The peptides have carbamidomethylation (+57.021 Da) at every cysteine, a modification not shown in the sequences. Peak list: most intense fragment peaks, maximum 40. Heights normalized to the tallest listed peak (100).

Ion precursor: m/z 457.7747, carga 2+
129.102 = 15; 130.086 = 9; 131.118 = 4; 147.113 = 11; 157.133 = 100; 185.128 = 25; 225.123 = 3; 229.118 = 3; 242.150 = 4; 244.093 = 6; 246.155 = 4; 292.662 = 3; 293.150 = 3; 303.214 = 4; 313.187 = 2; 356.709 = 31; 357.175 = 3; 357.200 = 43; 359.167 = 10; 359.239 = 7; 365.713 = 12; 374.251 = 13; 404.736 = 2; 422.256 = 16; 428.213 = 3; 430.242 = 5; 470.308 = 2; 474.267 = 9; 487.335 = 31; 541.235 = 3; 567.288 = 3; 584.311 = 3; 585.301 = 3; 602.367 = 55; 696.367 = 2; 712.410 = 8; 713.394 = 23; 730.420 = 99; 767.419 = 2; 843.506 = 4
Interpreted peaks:
y1 +K 147.113
y2 +R 303.214
y3 +A 374.251
y4 +L 487.335
y5 +D 602.367
y6 +Q 730.420
y6++ 365.713
y7 +L 843.506
y7++ 422.256
b2 +AL 185.128
b3 +Q 313.187
b4 +D 428.213
y1-H2O 129.102
y1-NH3 130.086
y4-NH3 470.308
y6-H2O 712.410
y6-NH3 713.394
y6-H2O++ 356.709
y6-NH3++ 357.200
a2 157.133
int. DL 229.118
int. LQ 242.150
int. QD 244.093
int. LQD 357.175
Shortlist:
1. ALQDLARK (confidence 0.99)
Mods: none
Monoisotopic mass: 913.5345 Da
Precursor error: +0.4 ppm
Intensity explained: 89%
Bond coverage: 7 of 7
From protein: Medium-chain specific acyl-CoA dehydrogenase, mitochondrial (LOC113507884, A0A7E5X1R8)
Precursor neutral mass: 913.535 Da
Residues whose order the peaks leave open: none

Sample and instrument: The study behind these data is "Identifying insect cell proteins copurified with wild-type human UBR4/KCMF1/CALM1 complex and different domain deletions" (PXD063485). Organism(s): Trichoplusia ni. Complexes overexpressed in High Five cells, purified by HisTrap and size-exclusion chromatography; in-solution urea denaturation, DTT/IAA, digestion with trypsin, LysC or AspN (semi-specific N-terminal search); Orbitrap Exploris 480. The sample: strain: High Five cells; material: purified recombinant human UBR4/KCMF1/CALM1 complex with copurified insect proteins; extract: HisTrap affinity and size-exclusion purification. Digestion was done with trypsin. Which instrument and fragmentation? Orbitrap Exploris 480 and HCD.